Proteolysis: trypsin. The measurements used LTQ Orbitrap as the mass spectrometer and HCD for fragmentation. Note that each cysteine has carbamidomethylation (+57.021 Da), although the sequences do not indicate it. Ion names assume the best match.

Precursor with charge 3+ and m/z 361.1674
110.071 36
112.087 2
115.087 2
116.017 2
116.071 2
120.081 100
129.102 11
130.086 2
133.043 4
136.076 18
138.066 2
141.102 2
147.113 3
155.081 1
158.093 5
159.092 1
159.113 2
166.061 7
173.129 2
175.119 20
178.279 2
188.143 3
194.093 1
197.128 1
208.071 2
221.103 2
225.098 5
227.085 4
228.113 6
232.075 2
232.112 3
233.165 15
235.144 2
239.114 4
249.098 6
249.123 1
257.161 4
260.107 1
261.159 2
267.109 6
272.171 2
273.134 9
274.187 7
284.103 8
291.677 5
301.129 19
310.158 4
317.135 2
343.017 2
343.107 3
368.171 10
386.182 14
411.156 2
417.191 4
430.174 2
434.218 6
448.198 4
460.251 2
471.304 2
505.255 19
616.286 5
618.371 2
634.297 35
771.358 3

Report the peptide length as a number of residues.
Length: 8 residues.

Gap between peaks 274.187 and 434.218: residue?
The peaks are 160.031 apart, matching cysteine (C) with carbamidomethylation with residue mass 160.031.

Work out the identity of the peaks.
| m/z | ion |
|---|---|
| 110.071 | immonium H |
| 112.087 | immonium R-NH3 |
| 120.081 | immonium F |
| 133.043 | immonium C(cam) |
| 136.076 | immonium Y |
| 158.093 | y1-NH3 |
| 175.119 | y1 |
| 232.075 | internal-AC |
| 232.112 | internal-CV-CO |
| 239.114 | internal-HE-CO |
| 249.098 | internal-HE-H2O |
| 257.161 | y2-NH3 |
| 260.107 | internal-CV |
| 267.109 | internal-HE |
| 273.134 | internal-YH-CO |
| 274.187 | y2 |
| 301.129 | internal-YH |
| 386.182 | y6^2 |
| 417.191 | y3-NH3 |
| 430.174 | internal-YHE |
| 434.218 | y3 |
| 448.198 | b3 |
| 505.255 | y4 |
| 616.286 | y5-H2O |
| 634.297 | y5 |
| 771.358 | y6 |

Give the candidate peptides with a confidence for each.
1. FYHEACVR [very high]

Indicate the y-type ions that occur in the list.
y1, y2, y3, y4, y5 and y6.

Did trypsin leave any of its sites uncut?
No missed cleavages.